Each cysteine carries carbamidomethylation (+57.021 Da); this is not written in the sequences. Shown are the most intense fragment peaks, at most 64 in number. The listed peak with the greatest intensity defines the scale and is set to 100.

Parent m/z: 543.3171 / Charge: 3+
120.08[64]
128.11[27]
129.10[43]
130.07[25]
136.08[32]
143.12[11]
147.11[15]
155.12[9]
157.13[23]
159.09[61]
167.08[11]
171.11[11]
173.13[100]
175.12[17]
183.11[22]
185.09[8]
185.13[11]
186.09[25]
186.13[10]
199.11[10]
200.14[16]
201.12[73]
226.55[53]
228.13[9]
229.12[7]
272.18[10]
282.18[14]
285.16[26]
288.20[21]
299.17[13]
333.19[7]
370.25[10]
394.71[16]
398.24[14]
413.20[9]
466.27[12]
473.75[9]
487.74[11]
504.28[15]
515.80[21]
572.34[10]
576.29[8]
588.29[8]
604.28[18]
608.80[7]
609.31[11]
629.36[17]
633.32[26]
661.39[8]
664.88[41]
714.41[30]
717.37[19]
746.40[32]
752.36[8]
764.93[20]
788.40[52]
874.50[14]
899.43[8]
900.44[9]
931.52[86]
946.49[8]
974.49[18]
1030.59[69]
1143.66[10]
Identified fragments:
175.12,y1
288.20,y2
504.28,y4
633.32,y5
746.40,y6
874.50,y7
931.52,y8
466.27,y8 2+
1030.59,y9
515.80,y9 2+
1143.66,y10
572.34,y10 2+
629.36,y11 2+
664.88,y12 2+
714.41,y13 2+
764.93,y14 2+
201.12,b2
183.11,b2-H2O
282.18,b3-H2O
173.13,a2
143.12,VA-CO internal
171.11,VA internal
186.09,AN internal
186.13,GK internal
200.14,NI-CO internal
228.13,NI internal
285.16,VAN internal
299.17,ANI internal
398.24,VANI internal
Peptide: VTVANIVGKLESELR
Chance of being right: 99%
Formula: C71H126N20O23; Bonds covered: 13 of 14; Measured neutral mass: 1626.929 Da; Order not fixed by the main ion series: S12-E13

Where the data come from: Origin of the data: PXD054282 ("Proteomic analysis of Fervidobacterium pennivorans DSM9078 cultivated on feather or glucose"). The sample derives from Fervidobacterium pennivorans DSM 9078. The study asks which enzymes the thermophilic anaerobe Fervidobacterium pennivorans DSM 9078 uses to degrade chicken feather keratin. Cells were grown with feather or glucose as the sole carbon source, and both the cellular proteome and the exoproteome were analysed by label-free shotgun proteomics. Conditions of this sample: strain: DSM 9078; genome: CP003260. Proteolysis: trypsin. Note that the instrument was Orbitrap Exploris 480.